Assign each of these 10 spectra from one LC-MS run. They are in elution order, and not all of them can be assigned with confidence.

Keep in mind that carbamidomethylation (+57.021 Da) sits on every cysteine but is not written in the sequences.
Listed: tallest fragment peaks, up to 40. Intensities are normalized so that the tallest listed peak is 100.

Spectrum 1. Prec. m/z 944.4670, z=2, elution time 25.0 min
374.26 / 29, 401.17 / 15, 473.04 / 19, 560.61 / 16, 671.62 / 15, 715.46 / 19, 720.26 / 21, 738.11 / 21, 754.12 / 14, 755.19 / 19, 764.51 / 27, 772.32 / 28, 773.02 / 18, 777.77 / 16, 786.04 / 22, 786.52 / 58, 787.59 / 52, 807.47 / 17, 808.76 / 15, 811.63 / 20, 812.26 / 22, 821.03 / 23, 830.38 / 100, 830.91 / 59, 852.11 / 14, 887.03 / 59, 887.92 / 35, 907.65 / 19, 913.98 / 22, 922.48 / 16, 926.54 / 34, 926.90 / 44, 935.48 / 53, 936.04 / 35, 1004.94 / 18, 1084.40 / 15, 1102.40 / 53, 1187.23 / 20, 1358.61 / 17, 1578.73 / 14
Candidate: SGSIGGAATANNTPEEQRK (0.90)
Assignments: y13²⁺ 715.46, b10-H2O 755.19, y15²⁺ 772.32, b10 773.02, y6 786.52, y7 or b11 887.03, prec-H2O²⁺ 935.48, b13-H2O 1084.40, b13 1102.40, y12 1358.61

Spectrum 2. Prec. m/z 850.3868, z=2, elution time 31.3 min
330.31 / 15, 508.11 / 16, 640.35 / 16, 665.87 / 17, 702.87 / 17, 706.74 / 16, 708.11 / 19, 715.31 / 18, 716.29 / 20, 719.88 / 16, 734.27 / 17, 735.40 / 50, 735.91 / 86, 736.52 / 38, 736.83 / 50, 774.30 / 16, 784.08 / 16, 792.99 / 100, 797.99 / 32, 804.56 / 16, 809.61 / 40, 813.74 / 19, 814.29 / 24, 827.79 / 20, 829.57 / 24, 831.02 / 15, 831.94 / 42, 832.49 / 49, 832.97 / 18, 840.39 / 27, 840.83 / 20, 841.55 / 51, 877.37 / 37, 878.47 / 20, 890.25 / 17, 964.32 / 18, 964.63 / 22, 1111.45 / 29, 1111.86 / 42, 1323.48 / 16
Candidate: DDGTTVFTGGCDKQAK (0.90)
Assignments: y14²⁺ 735.40, y15-H2O²⁺ 784.08, y15²⁺ 792.99, prec-H2O²⁺ 841.55, y9 964.63, y10 1111.86

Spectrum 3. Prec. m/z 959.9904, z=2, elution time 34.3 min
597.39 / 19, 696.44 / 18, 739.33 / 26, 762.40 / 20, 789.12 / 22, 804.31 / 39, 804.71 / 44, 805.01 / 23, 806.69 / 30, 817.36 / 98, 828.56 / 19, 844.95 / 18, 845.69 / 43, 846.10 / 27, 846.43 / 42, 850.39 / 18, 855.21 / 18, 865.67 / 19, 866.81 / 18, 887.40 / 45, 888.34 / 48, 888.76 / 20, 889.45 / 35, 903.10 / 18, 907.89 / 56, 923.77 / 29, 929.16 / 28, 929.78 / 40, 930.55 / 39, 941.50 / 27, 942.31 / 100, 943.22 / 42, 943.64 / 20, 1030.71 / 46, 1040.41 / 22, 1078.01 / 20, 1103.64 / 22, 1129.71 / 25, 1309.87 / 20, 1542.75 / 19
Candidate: FKTVNEAVAAAPENSNTR (0.90)
Assignments: a7 762.40, y7 817.36, y8 888.34, y9-H2O 941.50, y10 1030.71, y11 1129.71, y15 1542.75

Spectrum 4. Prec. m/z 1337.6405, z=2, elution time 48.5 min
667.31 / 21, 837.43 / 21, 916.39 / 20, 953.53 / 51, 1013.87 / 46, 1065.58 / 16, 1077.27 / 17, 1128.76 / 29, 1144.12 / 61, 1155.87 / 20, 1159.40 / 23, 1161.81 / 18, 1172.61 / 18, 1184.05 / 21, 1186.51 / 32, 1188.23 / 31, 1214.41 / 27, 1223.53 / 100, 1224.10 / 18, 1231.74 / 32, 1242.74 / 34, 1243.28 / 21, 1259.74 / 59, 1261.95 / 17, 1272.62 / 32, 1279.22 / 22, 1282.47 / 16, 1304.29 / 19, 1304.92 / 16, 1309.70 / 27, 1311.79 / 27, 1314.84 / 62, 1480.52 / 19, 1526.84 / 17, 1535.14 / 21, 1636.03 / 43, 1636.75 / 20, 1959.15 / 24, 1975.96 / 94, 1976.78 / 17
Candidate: LGLGATADPNEPTQYDDVYTSYRK (0.60)
Assignments: y7 916.39, y10 1309.70, y13 1636.03, y16 1975.96, y16 isotope 1976.78

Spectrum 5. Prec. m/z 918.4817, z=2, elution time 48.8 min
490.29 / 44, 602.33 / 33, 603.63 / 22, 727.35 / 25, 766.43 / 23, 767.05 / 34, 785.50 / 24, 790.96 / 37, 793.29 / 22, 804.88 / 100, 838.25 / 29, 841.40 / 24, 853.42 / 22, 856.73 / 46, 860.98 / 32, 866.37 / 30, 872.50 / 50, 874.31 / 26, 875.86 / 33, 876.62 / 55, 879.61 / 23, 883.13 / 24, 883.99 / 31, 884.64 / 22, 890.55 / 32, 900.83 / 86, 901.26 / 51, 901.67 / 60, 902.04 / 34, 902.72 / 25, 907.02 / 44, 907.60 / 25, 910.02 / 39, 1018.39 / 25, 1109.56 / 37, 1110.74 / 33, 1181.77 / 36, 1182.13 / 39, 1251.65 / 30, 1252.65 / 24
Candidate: AQANSIAAGSSLYLPGSTK (0.60)
Assignments: y6 602.33, b8 727.35, b9-H2O 766.43, b10-H2O 853.42, y18²⁺ 883.13, y11 1109.56, y11 isotope 1110.74, y13 1251.65, y13 isotope 1252.65

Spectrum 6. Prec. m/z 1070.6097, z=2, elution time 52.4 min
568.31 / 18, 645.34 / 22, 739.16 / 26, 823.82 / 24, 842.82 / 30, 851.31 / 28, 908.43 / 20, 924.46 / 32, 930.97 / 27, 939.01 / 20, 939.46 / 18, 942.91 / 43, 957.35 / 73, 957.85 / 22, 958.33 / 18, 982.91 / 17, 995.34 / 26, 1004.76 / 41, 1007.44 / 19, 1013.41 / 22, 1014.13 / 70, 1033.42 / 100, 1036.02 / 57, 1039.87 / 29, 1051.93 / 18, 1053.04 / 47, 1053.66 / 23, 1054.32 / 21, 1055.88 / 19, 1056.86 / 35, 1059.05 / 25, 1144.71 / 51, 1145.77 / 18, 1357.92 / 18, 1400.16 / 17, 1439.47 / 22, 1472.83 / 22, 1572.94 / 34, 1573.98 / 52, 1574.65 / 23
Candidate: IIVNKTDLVGEAELGSVVQR (0.90)
Assignments: b5 568.31, y6 645.34, y16²⁺ 851.31, y17²⁺ 908.43, y18²⁺ 957.85, y19²⁺ 1014.13, b10 1053.66, y11 1144.71, y11 isotope 1145.77, y15 1572.94

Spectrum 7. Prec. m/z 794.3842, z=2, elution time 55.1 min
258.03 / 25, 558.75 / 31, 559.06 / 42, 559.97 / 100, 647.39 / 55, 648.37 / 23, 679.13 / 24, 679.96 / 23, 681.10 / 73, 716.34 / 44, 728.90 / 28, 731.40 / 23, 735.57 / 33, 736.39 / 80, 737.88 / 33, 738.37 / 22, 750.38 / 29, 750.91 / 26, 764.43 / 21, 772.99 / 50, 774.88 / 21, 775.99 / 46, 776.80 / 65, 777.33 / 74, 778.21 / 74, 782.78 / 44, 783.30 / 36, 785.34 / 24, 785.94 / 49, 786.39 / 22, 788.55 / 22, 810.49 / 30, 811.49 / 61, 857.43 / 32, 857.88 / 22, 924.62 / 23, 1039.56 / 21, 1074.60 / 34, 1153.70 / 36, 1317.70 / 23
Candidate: TGIYDDLYGGDSLAK (0.60)
Assignments: y7 647.39, y7 isotope 648.37, a7 750.38, prec-H2O²⁺ 785.34, y8 810.49, y11 1153.70

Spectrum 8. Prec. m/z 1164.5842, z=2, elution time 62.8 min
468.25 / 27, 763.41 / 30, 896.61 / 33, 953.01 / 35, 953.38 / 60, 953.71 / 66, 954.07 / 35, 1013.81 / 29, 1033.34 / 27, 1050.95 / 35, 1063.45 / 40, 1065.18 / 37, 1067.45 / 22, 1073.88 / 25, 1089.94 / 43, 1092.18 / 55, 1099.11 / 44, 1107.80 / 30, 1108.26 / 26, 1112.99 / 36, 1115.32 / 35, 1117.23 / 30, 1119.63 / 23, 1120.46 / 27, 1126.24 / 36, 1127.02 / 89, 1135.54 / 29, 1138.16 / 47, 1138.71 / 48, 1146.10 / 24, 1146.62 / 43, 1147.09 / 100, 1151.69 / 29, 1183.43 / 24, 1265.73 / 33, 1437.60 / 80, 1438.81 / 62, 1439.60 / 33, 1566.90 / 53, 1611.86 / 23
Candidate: FFEPEIKGDSPELVEYIGMK (0.60)
Assignments: b6 763.41, y17²⁺ 953.38, b9 1063.45, y11 1265.73, y13 1437.60

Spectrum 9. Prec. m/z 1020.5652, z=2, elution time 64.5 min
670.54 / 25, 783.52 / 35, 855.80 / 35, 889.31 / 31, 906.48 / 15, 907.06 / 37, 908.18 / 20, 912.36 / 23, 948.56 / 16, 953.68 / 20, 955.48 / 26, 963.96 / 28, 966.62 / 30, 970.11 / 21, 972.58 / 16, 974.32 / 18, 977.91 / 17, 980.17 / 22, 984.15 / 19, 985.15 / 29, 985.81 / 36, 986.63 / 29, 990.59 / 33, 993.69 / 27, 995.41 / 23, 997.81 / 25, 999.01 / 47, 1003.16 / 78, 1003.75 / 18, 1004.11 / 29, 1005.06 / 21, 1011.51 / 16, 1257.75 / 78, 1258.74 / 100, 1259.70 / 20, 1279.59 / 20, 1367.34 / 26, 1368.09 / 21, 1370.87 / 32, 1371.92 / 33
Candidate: LSQIEVIPNCSILAAVGQK (0.60)
Assignments: b6 670.54, b7 783.52, prec-H2O²⁺ 1011.51, y12 1257.75, y13 1370.87, y13 isotope 1371.92

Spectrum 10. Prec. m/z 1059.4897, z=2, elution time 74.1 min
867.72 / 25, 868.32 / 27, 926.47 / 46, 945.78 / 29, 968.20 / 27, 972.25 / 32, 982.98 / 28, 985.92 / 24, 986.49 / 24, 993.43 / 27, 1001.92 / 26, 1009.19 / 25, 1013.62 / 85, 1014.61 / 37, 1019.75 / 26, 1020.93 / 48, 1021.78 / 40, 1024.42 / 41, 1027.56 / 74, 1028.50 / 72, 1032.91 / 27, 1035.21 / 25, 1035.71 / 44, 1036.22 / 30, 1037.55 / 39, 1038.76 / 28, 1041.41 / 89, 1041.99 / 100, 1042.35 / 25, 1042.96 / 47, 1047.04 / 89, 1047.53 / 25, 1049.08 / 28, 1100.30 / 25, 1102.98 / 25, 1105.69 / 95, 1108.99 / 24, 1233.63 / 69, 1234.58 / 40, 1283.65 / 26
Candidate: AMAANLEALGYSPEMQFQF (0.60)
Assignments: y7 926.47, y8 1013.62, y8 isotope 1014.61, b11 1105.69, y10 1233.63, y10 isotope 1234.58

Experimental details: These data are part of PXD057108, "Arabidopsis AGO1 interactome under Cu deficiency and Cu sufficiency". Species sampled: Arabidopsis thaliana. The study searches for proteins interacting with ARGONAUTE 1 (AGO1) in Arabidopsis seedlings grown under copper deficiency or copper sufficiency. Twin-Strep-tagged AGO1 complexes from independent transgenic lines were affinity purified and identified by tandem MS, with a TST-GFP line as a control for nonspecific binding. Recorded for this sample: strain: Col-0; material: seedlings; time: 12 days growth; extract: Strep-Tactin affinity purification of TST-AGO1 complexes. Protease: trypsin. Measured on Orbitrap Fusion (CID). Fragment m/z values are accurate only to about 0.5.